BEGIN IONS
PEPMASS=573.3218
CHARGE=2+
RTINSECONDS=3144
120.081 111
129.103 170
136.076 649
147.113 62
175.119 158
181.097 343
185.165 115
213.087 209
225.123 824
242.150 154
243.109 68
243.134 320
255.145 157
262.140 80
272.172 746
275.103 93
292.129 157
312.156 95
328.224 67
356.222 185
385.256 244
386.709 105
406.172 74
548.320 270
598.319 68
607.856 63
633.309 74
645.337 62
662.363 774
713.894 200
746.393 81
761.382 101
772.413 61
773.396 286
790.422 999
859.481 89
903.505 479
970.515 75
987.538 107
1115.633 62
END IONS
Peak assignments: 136.076 [immonium Y], 175.119 [y1], 225.123 [b2-18], 242.150 [internal LQ], 243.109 [internal QN], 243.134 [b2], 255.145 [y2-17], 272.172 [y2], 328.224 [a3], 356.222 [b3], 385.256 [y3], 406.172 [internal QNY], 548.320 [y4], 598.319 [b5], 645.337 [y5-17], 662.363 [y5], 761.382 [b6], 773.396 [y6-17], 790.422 [y6], 903.505 [y7]
Sequence: [Acetyl]-TVLQNYLPR
ID confidence: secure, 99%
Mods: acetylation on the N-terminus
Elemental formula: C52H84N14O15
Calculated mass: 1144.6241 Da
Error: +4.4 ppm
Share of listed intensity explained: 74%
Bond coverage: 7 of 8
Protein: 2-hydroxyacyl-CoA lyase 1 (HACL1, Q9UJ83)
Position in protein: 407-415
Taxon: Homo sapiens

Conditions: This sample is of Homo sapiens origin. Enzyme used for proteolysis: trypsin. Ions fragmented via HCD.